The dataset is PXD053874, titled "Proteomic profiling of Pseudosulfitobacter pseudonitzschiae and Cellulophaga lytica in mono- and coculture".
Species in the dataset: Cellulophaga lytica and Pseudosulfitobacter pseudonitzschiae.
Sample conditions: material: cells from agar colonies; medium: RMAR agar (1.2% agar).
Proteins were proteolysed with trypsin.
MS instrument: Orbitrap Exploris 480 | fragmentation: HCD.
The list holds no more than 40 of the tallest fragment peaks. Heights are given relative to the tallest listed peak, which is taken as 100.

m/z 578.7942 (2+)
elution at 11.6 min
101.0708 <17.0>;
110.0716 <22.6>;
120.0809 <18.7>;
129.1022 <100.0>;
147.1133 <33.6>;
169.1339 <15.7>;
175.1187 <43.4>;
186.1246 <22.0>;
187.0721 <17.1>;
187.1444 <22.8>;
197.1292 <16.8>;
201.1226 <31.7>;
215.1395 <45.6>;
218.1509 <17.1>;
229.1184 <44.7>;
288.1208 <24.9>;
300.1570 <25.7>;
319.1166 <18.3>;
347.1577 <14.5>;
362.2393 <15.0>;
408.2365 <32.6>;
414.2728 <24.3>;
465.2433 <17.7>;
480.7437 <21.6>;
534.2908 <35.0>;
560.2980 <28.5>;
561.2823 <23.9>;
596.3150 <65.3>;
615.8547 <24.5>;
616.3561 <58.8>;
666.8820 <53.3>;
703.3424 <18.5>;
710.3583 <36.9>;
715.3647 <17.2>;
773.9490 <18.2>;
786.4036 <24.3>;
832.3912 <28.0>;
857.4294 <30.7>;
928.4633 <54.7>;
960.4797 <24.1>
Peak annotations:
m/z 147.11: y1+ +K
m/z 218.15: y2+ +A
m/z 596.32: y6+
m/z 710.36: y7+ +N
m/z 857.43: y8+ +F
m/z 928.46: y9+ +A
m/z 229.12: b2+ +VE
m/z 300.16: b3+ +A
m/z 129.10: y1-H2O+
m/z 201.12: a2+
m/z 110.07: imm. H
m/z 120.08: imm. F
Call: VEAFNPGHSAK, probability 99%
Modified residues: none; Monoisotopic mass: 1155.5673 Da; Precursor error: +5.7 ppm; Intensity explained: 40%; Measured neutral mass: 1155.574 Da; Order not shown by the fragments: V1-E2, P6-S9